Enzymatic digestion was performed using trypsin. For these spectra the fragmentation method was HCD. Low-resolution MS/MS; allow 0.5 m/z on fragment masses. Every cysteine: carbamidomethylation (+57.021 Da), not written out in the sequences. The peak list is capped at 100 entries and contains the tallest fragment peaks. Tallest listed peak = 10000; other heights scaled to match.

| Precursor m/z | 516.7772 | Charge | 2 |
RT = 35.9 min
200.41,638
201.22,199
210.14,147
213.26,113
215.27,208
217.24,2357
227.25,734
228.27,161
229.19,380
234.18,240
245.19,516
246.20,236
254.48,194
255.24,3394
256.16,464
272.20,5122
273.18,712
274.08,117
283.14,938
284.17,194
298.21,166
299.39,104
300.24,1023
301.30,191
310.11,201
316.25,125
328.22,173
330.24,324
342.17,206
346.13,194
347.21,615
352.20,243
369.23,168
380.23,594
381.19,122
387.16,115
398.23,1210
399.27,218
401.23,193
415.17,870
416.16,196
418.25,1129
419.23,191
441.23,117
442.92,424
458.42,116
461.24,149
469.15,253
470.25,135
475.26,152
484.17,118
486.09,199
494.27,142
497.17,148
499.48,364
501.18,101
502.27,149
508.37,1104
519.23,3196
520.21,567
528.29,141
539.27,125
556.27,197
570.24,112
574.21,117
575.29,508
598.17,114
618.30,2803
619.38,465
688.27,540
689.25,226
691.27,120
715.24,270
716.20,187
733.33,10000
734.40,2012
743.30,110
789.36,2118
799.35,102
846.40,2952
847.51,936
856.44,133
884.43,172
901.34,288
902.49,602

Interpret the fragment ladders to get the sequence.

The precursor's neutral mass is 1031.540 Da, given m/z 516.7772 and charge 2+.

y series, read from the C-terminus, starting from water plus a proton (19.018):
y 347.21: +328.19 = a stretch of undetermined residues
y 418.25: +71.04 = A
y 519.23: +100.98 = T
y 618.30: +99.07 = V
y 733.33: +115.03 = D
y 846.40: +113.07 = L/I
Last y ion to MH+: 186.15 = W

Stepping through the b ions from the N-terminus, beginning from a proton (1.007):
b2 300.24: +299.23 = a gap that could be L/I + W
b3 415.17: +114.93 = D

Combined: WLDVTA[328.19 Da]. These steps give only the mass of each gap. Mass does not tell L from I, so L stands for either.

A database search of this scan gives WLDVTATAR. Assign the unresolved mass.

328.19 = TAR (calculated 328.186)
Whole peptide: calculated 1031.540 Da, measured 1031.540.

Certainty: near certain
Explained peaks: y2-NH3 (229.19), a2 (272.20), b2-NH3 (283.14), b2 (300.24), y3-NH3 (330.24), y3 (347.21), b3 (415.17), b3 isotope (416.16), y4 (418.25), y4 isotope (419.23), y5 (519.23), y5 isotope (520.21), y6 (618.30), y6 isotope (619.38), y7-H2O (715.24), y7 (733.33), y7 isotope (734.40), y8 (846.40), y8 isotope (847.51)